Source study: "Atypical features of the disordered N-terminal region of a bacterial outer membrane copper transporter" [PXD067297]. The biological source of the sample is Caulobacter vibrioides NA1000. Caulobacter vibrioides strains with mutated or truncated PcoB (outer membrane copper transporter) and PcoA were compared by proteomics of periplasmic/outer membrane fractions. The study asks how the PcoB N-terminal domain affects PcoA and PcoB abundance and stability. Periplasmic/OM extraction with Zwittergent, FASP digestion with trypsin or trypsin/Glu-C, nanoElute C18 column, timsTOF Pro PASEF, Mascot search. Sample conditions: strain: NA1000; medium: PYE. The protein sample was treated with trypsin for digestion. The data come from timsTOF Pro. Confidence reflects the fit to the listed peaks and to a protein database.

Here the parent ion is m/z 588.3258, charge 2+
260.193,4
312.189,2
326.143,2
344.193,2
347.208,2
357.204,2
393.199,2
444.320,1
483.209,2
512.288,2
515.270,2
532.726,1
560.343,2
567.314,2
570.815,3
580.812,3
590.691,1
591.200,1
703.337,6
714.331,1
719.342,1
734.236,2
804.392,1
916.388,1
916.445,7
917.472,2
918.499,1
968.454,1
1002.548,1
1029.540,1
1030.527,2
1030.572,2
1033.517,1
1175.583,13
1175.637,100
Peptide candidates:
1) TRGETASVNLK (90%)
Elemental formula: C48H86N16O18
Theoretical neutral mass: 1174.6306 Da
Intensity explained: 69%
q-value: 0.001
Protein: TonB-dependent outer membrane receptor (CCNA_02792, A0A0H3CBJ1)
Position in protein: 602-612
Measured neutral mass: 1174.637 Da
Order taken from the database: T1-R2, G3-A6, V8-N9
Identified fragments:
| m/z | ion |
|---|---|
| 260.193 | y2 |
| 393.199 | b8-NH3++ |
| 515.270 | b10++ |
| 560.343 | y5 |
| 703.337 | b7 |
| 916.445 | b9 |
| 918.499 | y9 |
| 1029.540 | b10 |
| 1175.637 | p |